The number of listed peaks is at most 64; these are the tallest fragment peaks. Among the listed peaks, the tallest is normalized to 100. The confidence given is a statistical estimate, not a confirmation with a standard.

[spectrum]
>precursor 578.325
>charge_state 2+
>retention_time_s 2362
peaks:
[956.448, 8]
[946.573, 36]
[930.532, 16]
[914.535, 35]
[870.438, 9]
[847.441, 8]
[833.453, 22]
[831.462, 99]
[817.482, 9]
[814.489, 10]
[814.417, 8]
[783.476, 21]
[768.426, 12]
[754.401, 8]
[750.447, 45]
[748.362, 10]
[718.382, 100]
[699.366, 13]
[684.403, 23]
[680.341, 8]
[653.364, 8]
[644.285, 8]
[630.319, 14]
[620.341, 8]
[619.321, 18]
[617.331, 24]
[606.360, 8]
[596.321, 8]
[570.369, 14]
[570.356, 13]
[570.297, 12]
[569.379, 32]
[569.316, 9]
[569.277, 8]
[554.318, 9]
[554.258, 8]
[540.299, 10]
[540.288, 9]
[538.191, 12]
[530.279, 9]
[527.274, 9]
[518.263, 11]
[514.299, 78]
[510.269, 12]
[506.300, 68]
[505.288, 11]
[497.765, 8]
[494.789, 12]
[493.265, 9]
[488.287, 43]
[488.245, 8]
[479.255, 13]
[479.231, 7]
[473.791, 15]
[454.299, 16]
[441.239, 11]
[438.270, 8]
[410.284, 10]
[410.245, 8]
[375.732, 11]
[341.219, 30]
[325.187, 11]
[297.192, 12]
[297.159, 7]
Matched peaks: {"488.287": "y(4)", "617.331": "y(5) +E", "718.382": "y(6) +T", "831.462": "y(7) +L", "930.532": "y(8) +V", "514.299": "y(9)²⁺ +P", "325.187": "b(4)", "438.270": "b(5) +L", "505.288": "y(9)-H2O²⁺", "297.192": "a(4)", "569.316": "precursor-H2O²⁺", "540.299": "int. PVLTE"}
Best match: AGPVLTEPIMK (99%)
Modifications: none | Monoisotopic mass: 1154.6369 Da | Intensity explained: 36% | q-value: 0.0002 | Source protein: Elongation factor G (fusA, A0A5C6KWV3) | Position in protein: 603-613 | Organism: Phocaeicola dorei | Observed mass: 1154.635 Da | Order not shown by the fragments: A1-G2, P8-K11

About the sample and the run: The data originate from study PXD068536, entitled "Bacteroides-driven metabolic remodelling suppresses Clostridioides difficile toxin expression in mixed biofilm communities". Sample origin: Phocaeicola dorei CL02T00C15. Experimental condition: strain: CL02T00C15; medium: SAB+ broth. Proteins were digested with trypsin. Spectrometer: timsTOF Pro.